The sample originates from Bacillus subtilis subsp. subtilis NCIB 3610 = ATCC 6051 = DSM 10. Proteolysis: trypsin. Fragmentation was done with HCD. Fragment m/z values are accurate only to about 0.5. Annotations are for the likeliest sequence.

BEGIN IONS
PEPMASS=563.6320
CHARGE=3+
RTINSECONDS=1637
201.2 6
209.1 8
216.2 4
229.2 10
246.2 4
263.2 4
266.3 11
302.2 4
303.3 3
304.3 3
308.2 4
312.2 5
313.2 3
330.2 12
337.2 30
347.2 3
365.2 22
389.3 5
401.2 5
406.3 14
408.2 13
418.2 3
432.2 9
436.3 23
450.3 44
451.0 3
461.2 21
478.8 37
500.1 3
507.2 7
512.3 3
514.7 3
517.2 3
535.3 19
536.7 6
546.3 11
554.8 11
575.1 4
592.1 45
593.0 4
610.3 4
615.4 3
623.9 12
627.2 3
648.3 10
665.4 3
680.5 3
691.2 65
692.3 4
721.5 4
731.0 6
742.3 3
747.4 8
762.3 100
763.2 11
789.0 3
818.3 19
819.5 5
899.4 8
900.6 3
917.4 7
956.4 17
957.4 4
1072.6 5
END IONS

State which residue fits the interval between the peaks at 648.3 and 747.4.
That is a gap of 99.1, so it matches valine (V) (residue mass 99.1).

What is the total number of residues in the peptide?
15 residues in total.

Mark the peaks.
y3 +ERK: 432.2
y5 +TD: 648.3
y6 +V: 747.4
y7 +A: 818.3
y11^2+: 623.9
y12^2+ +I: 680.5
y13^2+ +T: 731.0
b2 +LD: 229.2
b3 +T: 330.2
b8^2+: 436.3
y8-18^2+: 450.3
b3-18: 312.2
a2: 201.2
a3: 302.2
y7 isotope: 819.5

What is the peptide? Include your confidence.
1. LDTISNQVAVTDERK [almost certain, 99%]